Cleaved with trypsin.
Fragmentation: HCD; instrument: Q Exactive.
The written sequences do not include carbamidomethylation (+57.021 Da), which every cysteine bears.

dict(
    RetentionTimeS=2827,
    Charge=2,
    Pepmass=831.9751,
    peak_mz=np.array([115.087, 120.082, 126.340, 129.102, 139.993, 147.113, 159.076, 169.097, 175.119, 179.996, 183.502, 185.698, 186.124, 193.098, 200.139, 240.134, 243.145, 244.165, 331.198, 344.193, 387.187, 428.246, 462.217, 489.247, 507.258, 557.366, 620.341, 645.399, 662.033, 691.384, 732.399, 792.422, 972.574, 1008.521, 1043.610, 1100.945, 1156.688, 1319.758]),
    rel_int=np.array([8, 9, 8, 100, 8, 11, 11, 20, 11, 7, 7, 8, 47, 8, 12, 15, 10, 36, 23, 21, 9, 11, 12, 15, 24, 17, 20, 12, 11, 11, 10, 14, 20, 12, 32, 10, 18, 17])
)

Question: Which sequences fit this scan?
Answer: TGGKYLATSQVLLSPK (99%)

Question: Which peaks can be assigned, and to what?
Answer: {"y1": 147.113, "y2": 244.165, "y3": 331.198, "y5": 557.366, "y9": 972.574, "y10": 1043.610, "y11": 1156.688, "y12": 1319.758, "b2": 159.076, "b4": 344.193, "b5": 507.258, "b6": 620.341, "b7": 691.384, "b8": 792.422, "y1-18": 129.102, "b5-18": 489.247, "internal-GK": 186.124, "internal-GGK": 243.145}